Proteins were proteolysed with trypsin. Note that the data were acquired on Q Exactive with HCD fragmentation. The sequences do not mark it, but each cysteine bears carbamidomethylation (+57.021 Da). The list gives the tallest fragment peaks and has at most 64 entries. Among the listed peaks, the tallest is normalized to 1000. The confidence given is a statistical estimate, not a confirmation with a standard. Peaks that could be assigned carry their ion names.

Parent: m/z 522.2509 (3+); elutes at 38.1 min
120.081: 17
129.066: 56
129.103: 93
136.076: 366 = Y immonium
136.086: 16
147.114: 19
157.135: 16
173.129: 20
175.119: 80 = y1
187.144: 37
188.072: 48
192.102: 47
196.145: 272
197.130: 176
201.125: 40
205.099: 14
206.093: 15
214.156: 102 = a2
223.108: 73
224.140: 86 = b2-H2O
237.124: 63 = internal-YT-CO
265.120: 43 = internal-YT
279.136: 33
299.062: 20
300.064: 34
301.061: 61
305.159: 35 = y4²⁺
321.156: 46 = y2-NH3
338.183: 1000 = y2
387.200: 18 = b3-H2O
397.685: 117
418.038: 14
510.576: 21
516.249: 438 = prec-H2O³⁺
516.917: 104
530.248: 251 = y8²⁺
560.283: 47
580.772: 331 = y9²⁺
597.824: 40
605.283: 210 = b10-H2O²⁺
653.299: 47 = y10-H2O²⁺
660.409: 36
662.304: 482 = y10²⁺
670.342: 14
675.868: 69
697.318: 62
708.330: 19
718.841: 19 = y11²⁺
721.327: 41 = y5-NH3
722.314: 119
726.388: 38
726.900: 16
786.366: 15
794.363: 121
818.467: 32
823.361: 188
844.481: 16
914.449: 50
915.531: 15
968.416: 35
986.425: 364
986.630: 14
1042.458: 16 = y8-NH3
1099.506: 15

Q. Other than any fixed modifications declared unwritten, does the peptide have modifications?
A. No, nothing to report.

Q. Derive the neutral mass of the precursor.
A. By the relation M = (m/z − 1.00728) × 3, M is 1563.731 Da.

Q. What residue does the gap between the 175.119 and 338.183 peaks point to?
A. Measured gap 163.064 versus residue mass 163.063: a match to tyrosine (Y).

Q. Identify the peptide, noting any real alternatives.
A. QIYTGYTERDYR
How sure: firm, 99%

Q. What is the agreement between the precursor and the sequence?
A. Calculation gives m/z 522.2512, hence an error of -0.6 ppm.

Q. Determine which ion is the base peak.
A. m/z 338.183: y2, the last 2 residues (YR), charge 1+.

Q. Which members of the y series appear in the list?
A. y1, y2, y4, y8, y9, y10 and y11.

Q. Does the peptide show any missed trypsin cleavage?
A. No cut occurred after R9, so the count is 1.